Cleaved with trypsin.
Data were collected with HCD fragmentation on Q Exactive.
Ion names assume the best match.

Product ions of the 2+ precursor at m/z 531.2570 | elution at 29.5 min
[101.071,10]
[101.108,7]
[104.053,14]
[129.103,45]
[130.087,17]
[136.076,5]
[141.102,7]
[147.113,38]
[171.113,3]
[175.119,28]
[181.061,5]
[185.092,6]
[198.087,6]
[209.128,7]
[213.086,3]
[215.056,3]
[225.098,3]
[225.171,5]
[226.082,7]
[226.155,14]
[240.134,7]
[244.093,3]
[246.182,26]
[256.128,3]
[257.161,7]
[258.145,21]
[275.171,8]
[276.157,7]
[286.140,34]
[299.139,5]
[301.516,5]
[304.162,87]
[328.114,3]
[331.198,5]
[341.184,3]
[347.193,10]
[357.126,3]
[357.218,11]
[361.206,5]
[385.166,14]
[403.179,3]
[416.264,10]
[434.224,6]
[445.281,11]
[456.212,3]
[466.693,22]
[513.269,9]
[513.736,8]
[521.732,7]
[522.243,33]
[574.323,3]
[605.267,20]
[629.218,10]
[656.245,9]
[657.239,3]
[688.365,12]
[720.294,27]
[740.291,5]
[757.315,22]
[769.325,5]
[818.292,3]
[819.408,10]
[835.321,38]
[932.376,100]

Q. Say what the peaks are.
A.
a1 101.071
K immonium 101.108
M immonium 104.053
y1-18 129.103
y1-17 130.087
y1 147.113
b2-18 225.098
b2-17 226.082
y2-18 257.161
y2-17 258.145
y2 275.171
b3-17 357.126
y4 445.281
y5 574.323
b6-18 656.245
b6-17 657.239
y6 688.365
b7-18 769.325
y7 819.408

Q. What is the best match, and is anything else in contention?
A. QNMNEGIQK, very high, 99%

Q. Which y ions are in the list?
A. y1, y2, y4, y5, y6 and y7.